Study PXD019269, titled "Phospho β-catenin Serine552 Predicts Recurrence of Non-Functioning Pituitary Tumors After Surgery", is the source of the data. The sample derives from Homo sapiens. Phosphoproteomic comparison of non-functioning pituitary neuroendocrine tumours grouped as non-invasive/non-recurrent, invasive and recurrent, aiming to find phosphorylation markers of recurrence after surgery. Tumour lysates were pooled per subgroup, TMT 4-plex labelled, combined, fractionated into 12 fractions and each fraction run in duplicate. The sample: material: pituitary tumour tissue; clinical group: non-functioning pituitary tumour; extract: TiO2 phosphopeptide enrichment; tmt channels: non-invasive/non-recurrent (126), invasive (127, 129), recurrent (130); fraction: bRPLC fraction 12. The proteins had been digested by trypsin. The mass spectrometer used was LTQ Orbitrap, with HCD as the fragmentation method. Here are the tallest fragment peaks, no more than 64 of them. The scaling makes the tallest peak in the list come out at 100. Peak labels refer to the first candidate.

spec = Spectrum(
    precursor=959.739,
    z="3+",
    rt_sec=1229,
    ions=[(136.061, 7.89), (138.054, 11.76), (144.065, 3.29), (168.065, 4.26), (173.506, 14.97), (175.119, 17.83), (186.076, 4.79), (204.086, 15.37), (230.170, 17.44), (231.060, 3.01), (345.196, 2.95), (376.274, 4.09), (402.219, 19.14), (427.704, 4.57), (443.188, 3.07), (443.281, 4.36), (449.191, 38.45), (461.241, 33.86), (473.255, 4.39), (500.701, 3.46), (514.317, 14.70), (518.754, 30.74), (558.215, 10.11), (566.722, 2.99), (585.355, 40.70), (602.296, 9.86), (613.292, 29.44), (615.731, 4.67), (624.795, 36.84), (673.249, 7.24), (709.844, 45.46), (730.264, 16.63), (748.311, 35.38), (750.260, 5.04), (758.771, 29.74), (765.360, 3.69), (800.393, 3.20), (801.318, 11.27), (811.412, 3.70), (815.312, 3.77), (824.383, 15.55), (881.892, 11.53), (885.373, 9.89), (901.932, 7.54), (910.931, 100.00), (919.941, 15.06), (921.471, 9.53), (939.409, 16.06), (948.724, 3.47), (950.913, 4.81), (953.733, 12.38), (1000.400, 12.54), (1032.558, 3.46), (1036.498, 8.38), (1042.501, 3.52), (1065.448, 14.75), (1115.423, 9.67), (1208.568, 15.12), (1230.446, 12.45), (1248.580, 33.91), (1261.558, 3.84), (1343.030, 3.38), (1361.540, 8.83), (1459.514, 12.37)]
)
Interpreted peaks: [(709.844, "y10(2+)"), (449.191, "y3"), (624.795, "y8(2+)"), (748.311, "b5"), (1248.580, "y8"), (461.241, "y5(2+)"), (518.754, "y6(2+)"), (758.771, "b12(2+)"), (402.219, "b2"), (175.119, "y1"), (230.170, "whole tag"), (730.264, "b11(2+)"), (939.409, "y14(2+)"), (824.383, "y12(2+)"), (1065.448, "y16(2+)"), (1000.400, "b7"), (1230.446, "b9"), (953.733, "prec-H2O(3+)"), (1459.514, "b11"), (881.892, "y13(2+)"), (558.215, "b8(2+)"), (885.373, "b6"), (1115.423, "b8"), (921.471, "y5"), (1036.498, "y6"), (750.260, "b12-NH3(2+)"), (615.731, "b9(2+)"), (473.255, "b3"), (815.312, "b13(2+)"), (500.701, "b7(2+)"), (1343.030, "b20-H2O(2+)"), (800.393, "PDDK(tmt)D internal"), (443.188, "b6(2+)"), (231.060, "DD internal")]
Best candidate: (tmt)-GDAC(cam)DHDDDNDGIPDDK(tmt)DNC(cam)R
Confidence: confident
Mods: a TMT 6/10/11-plex tag on the N-terminus, carbamidomethylation on C4, a TMT 6/10/11-plex tag on K17 and carbamidomethylation on C20; Chemical formula: C106[13C]8H175N33[15N]2O48S2; Explained intensity: 60%; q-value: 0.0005; Taxon: Homo sapiens; Residues whose order the peaks leave open: G1-D2, C4-D5, N10-D11, P14-D15, K17-D18, N19-C20